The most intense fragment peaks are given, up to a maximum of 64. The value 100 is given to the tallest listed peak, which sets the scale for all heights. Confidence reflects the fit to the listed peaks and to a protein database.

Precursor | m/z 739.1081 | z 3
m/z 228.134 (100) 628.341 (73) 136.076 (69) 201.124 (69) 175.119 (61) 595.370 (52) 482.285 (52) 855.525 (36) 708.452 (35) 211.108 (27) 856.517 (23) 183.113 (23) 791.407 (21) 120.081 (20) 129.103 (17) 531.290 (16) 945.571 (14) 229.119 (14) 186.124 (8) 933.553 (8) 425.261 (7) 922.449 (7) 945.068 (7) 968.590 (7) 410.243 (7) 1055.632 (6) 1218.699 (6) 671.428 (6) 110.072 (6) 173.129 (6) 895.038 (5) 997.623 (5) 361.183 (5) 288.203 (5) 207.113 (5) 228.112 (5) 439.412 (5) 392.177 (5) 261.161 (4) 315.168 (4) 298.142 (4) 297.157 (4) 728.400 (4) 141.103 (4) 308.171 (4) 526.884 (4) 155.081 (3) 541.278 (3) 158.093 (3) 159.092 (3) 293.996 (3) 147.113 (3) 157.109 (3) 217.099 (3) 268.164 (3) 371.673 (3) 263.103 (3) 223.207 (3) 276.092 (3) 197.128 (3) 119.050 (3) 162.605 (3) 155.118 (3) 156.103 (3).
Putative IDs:
1. LNVTITRAKYSLFILGHLR: near certain, 99%
Monoisotopic mass: 2214.3001 Da | Matched intensity: 69% | Protein: Probable helicase senataxin (SETX, Q7Z333) | Location: 2408-2426 | Organism: Homo sapiens | Order not shown by the fragments: L1-N2, T4-K9
Annotation:
  228.134 b(2)
  136.076 imm. Y
  201.124 internal VT
  175.119 y(1)
  595.370 y(5)
  482.285 y(4)
  855.525 y(7)
  708.452 y(6)
  211.108 b(2)-NH3
  183.113 internal VT-H2O
  120.081 imm. F
  945.571 y(16)++ iso1
  425.261 y(3)
  945.068 y(16)++
  968.590 y(8)
  410.243 b(4)-H2O
  1055.632 y(9)
  1218.699 y(10)
  110.072 imm. H
  173.129 internal VT-CO
  997.623 b(9)
  288.203 y(2)
  261.161 internal LF
  315.168 internal NVT
  297.157 internal NVT-H2O
  308.171 internal LGH
  158.093 y(1)-NH3
  157.109 y(1)-H2O

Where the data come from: The sample was prepared from Homo sapiens. Proteins were cut into peptides with trypsin. Fragmentation was carried out by HCD.